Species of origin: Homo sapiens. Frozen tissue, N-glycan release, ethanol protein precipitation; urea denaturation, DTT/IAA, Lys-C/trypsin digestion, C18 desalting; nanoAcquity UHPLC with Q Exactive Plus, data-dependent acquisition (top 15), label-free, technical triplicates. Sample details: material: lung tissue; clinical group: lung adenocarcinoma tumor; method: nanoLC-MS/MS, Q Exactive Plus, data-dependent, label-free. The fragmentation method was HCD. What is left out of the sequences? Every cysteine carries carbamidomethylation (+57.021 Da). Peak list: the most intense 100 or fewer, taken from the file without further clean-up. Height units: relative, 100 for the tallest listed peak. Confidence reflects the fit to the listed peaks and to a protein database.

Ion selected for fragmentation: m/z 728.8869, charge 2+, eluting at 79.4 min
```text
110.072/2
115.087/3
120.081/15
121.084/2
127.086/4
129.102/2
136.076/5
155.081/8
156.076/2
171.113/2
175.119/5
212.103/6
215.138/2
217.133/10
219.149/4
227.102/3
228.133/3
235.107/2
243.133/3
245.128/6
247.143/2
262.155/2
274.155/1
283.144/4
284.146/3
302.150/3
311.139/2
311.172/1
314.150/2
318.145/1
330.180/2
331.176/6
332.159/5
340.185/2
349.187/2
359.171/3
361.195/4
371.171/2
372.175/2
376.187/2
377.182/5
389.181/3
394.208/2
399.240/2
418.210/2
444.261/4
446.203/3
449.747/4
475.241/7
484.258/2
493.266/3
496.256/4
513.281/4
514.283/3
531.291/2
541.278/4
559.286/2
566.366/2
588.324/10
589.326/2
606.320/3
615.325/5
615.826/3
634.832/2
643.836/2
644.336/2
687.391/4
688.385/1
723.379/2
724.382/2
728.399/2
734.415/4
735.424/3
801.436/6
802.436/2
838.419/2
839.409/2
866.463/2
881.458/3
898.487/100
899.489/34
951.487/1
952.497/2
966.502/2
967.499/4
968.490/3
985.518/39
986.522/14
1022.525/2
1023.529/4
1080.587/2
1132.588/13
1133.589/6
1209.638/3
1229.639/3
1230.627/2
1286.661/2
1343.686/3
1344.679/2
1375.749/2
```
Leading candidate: LGGPFSPNVLNWR
Assignment confidence: 99%
Intensity explained: 75% | Backbone bonds with an ion: 12 of 12 | Protein's organism: Homo sapiens | Stretches of unproven order: none
Interpreted peaks: y1+ (175.119), y2+ (361.195), y3+ (475.241), y4+ (588.324), y5+ (687.391), y6+ (801.436), y7+ (898.487), y7++ (449.747), y8+ (985.518), y8++ (493.266), y9+ (1132.588), y10+ (1229.639), y10++ (615.325), y11+ (1286.661), y11++ (643.836), y12+ (1343.686), b2+ (171.113), b3+ (228.133), b6+ (559.286), y7-NH3+ (881.458), y8-NH3+ (968.490), y8-H2O++ (484.258), y10-H2O++ (606.320), y11-H2O++ (634.832), b6-H2O+ (541.278), a6+ (531.291), internal GP-CO (127.086), internal GP (155.081), internal PN (212.103), internal PF-CO (217.133), internal FS (235.107), internal PF (245.128), internal GPF (302.150), internal PNV (311.172), internal PFS-H2O (314.150), internal PFS (332.159), internal GGPF (359.171), internal GPFS (389.181), internal FSPN (446.203), internal VLNW (513.281), internal PNVLNW (724.382), immonium F (120.081), immonium F isotope (121.084), y4+ isotope (589.326), y10++ isotope (615.826), y11++ isotope (644.336), y6+ isotope (802.436), y7+ isotope (899.489), y8+ isotope (986.522), y9+ isotope (1133.589), y12+ isotope (1344.679)